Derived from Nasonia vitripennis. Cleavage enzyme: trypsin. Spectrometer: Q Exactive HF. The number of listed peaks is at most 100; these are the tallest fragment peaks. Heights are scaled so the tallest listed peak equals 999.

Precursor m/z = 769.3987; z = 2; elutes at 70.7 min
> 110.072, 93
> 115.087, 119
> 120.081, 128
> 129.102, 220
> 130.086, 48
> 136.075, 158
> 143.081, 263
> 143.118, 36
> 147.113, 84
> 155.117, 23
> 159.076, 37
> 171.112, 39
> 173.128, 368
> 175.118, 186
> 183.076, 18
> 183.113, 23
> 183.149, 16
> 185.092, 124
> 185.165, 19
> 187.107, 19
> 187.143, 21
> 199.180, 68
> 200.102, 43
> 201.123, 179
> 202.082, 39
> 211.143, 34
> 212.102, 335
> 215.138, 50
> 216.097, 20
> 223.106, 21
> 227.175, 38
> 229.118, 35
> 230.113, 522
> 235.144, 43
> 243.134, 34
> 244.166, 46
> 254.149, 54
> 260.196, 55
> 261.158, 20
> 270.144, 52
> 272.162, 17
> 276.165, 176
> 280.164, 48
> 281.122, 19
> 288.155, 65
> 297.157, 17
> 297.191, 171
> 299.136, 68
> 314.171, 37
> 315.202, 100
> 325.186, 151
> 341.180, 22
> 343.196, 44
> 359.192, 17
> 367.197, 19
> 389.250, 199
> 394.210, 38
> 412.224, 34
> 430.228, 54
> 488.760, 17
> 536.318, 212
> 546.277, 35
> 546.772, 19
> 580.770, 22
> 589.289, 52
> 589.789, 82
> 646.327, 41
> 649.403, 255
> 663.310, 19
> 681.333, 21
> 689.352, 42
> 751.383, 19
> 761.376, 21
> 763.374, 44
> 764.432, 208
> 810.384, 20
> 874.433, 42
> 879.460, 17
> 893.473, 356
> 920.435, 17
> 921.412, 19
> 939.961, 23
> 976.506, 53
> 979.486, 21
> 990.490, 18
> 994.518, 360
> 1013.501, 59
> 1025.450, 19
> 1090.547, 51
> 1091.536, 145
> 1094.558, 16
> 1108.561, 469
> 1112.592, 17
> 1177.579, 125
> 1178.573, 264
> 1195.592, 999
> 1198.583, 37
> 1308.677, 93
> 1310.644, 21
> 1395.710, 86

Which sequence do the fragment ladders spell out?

From precursor m/z 769.3987 and charge 2+, the neutral mass comes to 1536.783 Da.

y ions: C-terminus first, starting mass water plus a proton (19.018):
y1 175.118: +156.100 = R
y2 276.165: +101.047 = T
y3 389.250: +113.085 = L/I
y4 536.318: +147.068 = F
y5 649.403: +113.085 = L/I
y6 764.432: +115.029 = D
y7 893.473: +129.041 = E
y8 994.518: +101.045 = T
y9 1108.561: +114.043 = N
y10 1195.592: +87.031 = S
y11 1308.677: +113.085 = L/I
y12 1395.710: +87.033 = S
Subtract the last y ion from the whole peptide (MH+): 142.08 = a mass that would fit A + A

b series | from N-terminus | start H+ (1.007):
b2 143.081: +142.074 = a mass that would fit A + A
b3 230.113: +87.032 = S
b4 343.196: +113.083 = L/I
b5 430.228: +87.032 = S

The steps fix <gap 142.074>SLSNTEDLFLTR, where a mass stands for residues that they leave open. L stands for leucine or isoleucine, which have the same mass.

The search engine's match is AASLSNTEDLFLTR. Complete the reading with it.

AA accounts for the 142.074 gap (calc. 142.074).
The peptide's calculated mass is 1536.778 Da.

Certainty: very strong, 99%
Peaks accounted for: 115.09 = a2 | 120.08 = immonium F | 143.08 = b2 | 159.08 = AS internal | 173.13 = SL-CO internal | 175.12 = y1 | 183.11 = SL-H2O internal | 187.14 = LT-CO internal | 201.12 = SL internal | 202.08 = SN internal | 212.10 = b3-H2O | 215.14 = LT internal | 216.10 = NT internal | 229.12 = DL internal | 230.11 = b3 | 254.15 = ASL-H2O internal | 261.16 = LF internal | 270.14 = SLS-H2O internal | 272.16 = ASL internal | 276.17 = y2 | 288.16 = SLS internal | 315.20 = a4 | 325.19 = b4-H2O | 343.20 = b4 | 359.19 = ASLS internal | 389.25 = y3 | 430.23 = b5 | 488.76 = y8-H2O++ | 536.32 = y4 | 589.29 = y10-H2O++ | 589.79 = y10-NH3++ | 646.33 = y11-NH3++ | 649.40 = y5 | 689.35 = y12-H2O++ | 764.43 = y6 | 893.47 = y7 | 976.51 = y8-H2O | 994.52 = y8 | 1090.55 = y9-H2O | 1091.54 = y9-NH3 | 1108.56 = y9 | 1177.58 = y10-H2O | 1178.57 = y10-NH3 | 1195.59 = y10 | 1308.68 = y11 | 1395.71 = y12